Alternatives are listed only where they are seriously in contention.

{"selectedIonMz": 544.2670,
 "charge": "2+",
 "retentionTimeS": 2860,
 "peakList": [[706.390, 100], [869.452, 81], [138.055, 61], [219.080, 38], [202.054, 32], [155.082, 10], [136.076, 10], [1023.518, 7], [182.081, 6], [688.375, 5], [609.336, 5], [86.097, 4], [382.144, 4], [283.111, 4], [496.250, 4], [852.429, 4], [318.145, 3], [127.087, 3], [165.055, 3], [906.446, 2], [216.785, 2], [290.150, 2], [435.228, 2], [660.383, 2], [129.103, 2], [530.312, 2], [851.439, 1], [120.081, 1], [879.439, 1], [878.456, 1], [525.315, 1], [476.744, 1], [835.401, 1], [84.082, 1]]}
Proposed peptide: AM(+15.99)YPIRSAY
Estimated confidence: 99%
Modified residues: oxidation on M2; Theoretical neutral mass: 1086.5168 Da; Intensity explained: 70%; Cleavages seen: 5 of 8; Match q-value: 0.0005; Precursor neutral mass: 1086.519 Da
Peak identities:
imm. L/I: 86.097
imm. Y: 136.076
b2-64: 155.082
y1: 182.081
b2: 219.080
b3-64: 318.145
b3: 382.144
y7^2+: 435.228
y4: 496.250
int PIRSA: 525.315
int YPIR: 530.312
y5: 609.336
y6-18: 688.375
y6: 706.390
y7-18: 851.439
y7-17: 852.429
y7: 869.452
a8: 878.456
b8: 906.446

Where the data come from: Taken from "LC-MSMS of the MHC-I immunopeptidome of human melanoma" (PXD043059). Sample source (organism): Homo sapiens. Experimental condition: extract: MHC class I immunoprecipitated peptides. The peptides under study were measured in the absence of a protease digestion step. Data acquired on orbitrap.